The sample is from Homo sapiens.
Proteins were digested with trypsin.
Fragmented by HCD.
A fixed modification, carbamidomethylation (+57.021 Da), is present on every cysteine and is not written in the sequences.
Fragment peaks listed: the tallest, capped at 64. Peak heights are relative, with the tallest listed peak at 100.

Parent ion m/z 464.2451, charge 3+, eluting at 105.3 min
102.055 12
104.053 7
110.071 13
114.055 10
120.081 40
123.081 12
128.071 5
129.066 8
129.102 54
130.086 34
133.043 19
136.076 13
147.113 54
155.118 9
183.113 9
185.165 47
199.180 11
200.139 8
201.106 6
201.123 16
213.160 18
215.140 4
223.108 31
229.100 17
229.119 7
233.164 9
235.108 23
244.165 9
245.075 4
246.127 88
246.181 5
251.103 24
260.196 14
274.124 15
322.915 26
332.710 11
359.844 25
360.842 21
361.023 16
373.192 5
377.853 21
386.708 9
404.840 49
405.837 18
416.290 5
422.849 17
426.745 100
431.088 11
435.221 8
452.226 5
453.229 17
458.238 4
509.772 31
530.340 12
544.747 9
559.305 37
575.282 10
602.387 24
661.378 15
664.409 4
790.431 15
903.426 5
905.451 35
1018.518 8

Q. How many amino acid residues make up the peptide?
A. The peptide is 11 residues long.

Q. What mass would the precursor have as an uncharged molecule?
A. The calculation (m/z − 1.00728) × 3 returns 1389.713 Da.

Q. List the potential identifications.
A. CLVIDEMQRVK [99%]

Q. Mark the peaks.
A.
| m/z | ion |
|---|---|
| 147.113 | y1 +K |
| 246.181 | y2 +V |
| 530.340 | y4 +QR |
| 661.378 | y5 +M |
| 790.431 | y6 +E |
| 905.451 | y7 +D |
| 453.229 | y7^2 |
| 509.772 | y8^2 +I |
| 559.305 | y9^2 +V |
| 274.124 | b2 +CL |
| 373.192 | b3 +V |
| 129.102 | y1-H2O |
| 130.086 | y1-NH3 |
| 386.708 | y6-H2O^2 |
| 133.043 | a1 |
| 246.127 | a2 |
| 458.238 | precursor-H2O^3 |
| 102.055 | E immonium |
| 104.053 | M immonium |

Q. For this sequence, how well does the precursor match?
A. Error in ppm: +1.9 (calculated m/z 464.2442).

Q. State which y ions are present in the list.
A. y1, y2, y4, y5, y6, y7, y8 and y9.